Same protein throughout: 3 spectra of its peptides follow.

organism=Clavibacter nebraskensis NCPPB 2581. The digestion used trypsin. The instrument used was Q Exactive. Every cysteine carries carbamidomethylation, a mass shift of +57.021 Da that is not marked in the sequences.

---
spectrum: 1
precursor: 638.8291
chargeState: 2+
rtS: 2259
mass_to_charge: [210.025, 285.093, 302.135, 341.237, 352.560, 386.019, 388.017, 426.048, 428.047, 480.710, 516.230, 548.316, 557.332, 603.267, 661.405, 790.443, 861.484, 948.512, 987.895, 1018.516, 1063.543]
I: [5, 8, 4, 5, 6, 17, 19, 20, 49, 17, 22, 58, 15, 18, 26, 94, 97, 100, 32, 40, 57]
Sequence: AAADSAELPLYR, firm, 99%
Peak identities:
948.512 → y8
861.484 → y7
790.443 → y6
548.316 → y4
1063.543 → y9
661.405 → y5

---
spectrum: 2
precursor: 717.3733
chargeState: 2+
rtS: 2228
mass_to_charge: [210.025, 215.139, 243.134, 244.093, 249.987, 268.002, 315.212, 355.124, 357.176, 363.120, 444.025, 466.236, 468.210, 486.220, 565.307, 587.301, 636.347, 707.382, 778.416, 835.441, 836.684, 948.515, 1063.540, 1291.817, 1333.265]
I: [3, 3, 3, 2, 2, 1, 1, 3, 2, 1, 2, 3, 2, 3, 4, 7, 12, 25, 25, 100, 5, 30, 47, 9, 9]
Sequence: IEQDLGAAAVYAGR, firm, 99%
Peak identities:
835.441 → y9
1063.540 → y11
948.515 → y10
707.382 → y7
778.416 → y8
636.347 → y6
587.301 → y12-H2O++
565.307 → y5
466.236 → y4
486.220 → b4
215.139 → a2
243.134 → b2
244.093 → int QD
468.210 → b4-H2O
357.176 → int QDL

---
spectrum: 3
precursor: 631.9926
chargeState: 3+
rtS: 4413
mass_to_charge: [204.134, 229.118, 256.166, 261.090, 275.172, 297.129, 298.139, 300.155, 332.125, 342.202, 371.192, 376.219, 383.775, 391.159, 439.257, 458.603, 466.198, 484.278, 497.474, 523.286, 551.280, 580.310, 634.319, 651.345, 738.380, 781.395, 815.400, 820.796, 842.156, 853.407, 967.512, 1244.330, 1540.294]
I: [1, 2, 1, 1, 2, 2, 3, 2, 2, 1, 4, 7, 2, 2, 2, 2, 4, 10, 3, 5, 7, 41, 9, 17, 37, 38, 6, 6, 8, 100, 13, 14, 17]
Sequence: AALDLLMEAIDSAGFTAGK, firm, 99%
Peak identities:
853.407 → y9
580.310 → y6
738.380 → y8
651.345 → y7
484.278 → b5
634.319 → y7-NH3
376.219 → y4
523.286 → y5
371.192 → b4
300.155 → int ALD
275.172 → y3
229.118 → int LD
204.134 → y2
261.090 → int ME
256.166 → b3
342.202 → int LDL

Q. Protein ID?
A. Enolase (eno, A0AAI8ZJK3).

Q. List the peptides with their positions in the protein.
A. AAADSAELPLYR (121-132), AALDLLMEAIDSAGFTAGK (217-235), IEQDLGAAAVYAGR (405-418).

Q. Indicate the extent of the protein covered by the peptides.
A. Residue count: 45 covered of 426 total (11%).